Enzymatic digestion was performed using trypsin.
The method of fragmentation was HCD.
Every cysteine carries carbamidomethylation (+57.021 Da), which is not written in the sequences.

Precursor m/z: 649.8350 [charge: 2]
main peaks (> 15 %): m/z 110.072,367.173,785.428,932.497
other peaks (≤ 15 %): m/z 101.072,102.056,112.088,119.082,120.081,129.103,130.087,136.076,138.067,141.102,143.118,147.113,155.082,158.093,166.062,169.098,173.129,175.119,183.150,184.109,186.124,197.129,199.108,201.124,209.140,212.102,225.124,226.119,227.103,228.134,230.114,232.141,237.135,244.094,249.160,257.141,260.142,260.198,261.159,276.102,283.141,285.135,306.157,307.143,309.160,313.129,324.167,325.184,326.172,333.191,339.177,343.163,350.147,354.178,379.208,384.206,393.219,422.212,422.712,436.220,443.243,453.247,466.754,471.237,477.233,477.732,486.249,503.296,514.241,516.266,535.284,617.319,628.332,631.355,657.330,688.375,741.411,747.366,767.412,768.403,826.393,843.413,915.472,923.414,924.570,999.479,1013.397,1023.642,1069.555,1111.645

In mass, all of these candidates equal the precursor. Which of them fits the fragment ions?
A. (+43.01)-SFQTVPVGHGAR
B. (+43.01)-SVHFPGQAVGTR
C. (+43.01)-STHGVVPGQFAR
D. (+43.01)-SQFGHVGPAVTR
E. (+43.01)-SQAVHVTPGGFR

Candidate B. In terms of matched b and y ions, the counts are 1 for A, 14 for B, 2 for C, 1 for D and 2 for E.

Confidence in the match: secure, 99%
Interpreted peaks: 101.072 [immonium Q] | 110.072 [immonium H] | 112.088 [immonium R-NH3] | 120.081 [immonium F] | 155.082 [int. PG] | 158.093 [y1-NH3] | 175.119 [y1] | 209.140 [int. VH-CO] | 212.102 [b2-H2O] | 228.134 [int. AVG] | 230.114 [b2] | 237.135 [int. VH] | 257.141 [int. HF-CO] | 283.141 [int. PGQ] | 285.135 [int. HF] | 333.191 [y3] | 339.177 [a3] | 354.178 [int. PGQA] | 367.173 [b3] | 384.206 [int. VHF] | 393.219 [y8++] | 453.247 [int. PGQAV] | 466.754 [y9++] | 486.249 [a4] | 503.296 [y5] | 514.241 [b4] | 535.284 [y10++] | 631.355 [y6] | 688.375 [y7] | 767.412 [y8-H2O] | 768.403 [y8-NH3] | 785.428 [y8] | 915.472 [y9-NH3] | 932.497 [y9] | 1069.555 [y10]